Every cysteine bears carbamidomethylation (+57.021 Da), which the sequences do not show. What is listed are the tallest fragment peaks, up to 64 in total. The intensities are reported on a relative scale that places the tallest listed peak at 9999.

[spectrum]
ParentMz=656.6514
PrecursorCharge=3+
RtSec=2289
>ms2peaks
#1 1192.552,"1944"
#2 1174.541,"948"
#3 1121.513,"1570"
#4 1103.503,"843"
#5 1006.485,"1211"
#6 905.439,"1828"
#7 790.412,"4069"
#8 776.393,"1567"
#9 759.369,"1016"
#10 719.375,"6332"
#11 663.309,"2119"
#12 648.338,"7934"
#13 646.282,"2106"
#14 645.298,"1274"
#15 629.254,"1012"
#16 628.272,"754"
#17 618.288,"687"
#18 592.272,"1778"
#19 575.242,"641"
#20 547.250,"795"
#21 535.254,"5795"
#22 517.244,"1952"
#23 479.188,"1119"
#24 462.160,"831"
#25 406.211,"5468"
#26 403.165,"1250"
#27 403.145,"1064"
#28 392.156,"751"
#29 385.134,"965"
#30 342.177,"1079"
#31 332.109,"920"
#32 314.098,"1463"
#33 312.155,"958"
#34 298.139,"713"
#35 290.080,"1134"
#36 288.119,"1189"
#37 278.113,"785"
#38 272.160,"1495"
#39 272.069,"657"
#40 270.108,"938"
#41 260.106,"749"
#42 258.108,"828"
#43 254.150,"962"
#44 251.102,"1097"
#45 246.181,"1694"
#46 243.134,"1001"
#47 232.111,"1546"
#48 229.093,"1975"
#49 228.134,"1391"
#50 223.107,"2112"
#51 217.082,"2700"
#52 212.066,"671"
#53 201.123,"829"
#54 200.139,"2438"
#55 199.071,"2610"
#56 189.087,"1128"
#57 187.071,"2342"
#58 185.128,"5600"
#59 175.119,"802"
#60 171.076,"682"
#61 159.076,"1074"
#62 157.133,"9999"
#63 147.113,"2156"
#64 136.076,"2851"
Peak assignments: 147.11 y1 +K, 246.18 y2 +V, 406.21 y3 +C, 535.25 y4 +E, 648.34 y5 +L, 719.38 y6 +A, 790.41 y7 +A, 905.44 y8 +D, 1006.49 y9 +T, 1121.51 y10 +D, 1192.55 y11 +A, 185.13 b2 +AL, 272.16 b3 +S, 663.31 b6 +YNN, 776.39 b7 +I, 517.24 y4-18, 1103.50 y10-18, 1174.54 y11-18, 254.15 b3-18, 645.30 b6-18, 646.28 b6-17, 759.37 b7-17, 157.13 a2, 159.08 int(AD-28), 187.07 int(AD), 189.09 int(DT-28), 199.07 int(DT-18), 200.14 int(NI-28), 201.12 int(LS), 217.08 int(DT), 223.11 int(SY-28), 228.13 int(NI), 229.09 int(NN), 232.11 int(CV-28), 243.13 int(LE), 251.10 int(SY), 258.11 int(DAA), 260.11 int(CV), 270.11 int(ADT-18), 272.07 int(EC-18), 278.11 int(YN), 288.12 int(ADT), 290.08 int(EC), 314.10 int(DTD-18), 332.11 int(DTD), 342.18 int(NNI), 392.16 int(YNN), 403.15 int(ADTD), 403.17 int(LEC), 479.19 int(SYNN), 136.08 Imm-Y
Rank 1: ALSYNNIADTDAALECVK
Confidence: 99%
Mods: only the fixed ones
Elemental formula: C83H134N22O31S
Calculated monoisotopic mass: 1966.9306 Da
Precursor error: +0.9 ppm
Share of listed intensity explained: 91%
Bond coverage: 14 of 17
Protein match: Bifunctional purine biosynthesis protein PurH (purH, B6ENA8)
Stretches of unproven order: A1-L2, Y4-N6

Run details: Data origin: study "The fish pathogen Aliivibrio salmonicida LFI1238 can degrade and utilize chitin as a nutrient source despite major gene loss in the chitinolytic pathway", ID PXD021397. Origin (species): Aliivibrio salmonicida LFI1238. Sample details: strain: LFI1238; medium: minimal medium with 1% beta-chitin as sole carbon source; time: mid-exponential phase. The proteins had been digested by trypsin. The spectra come from Q Exactive, and fragmentation was by HCD.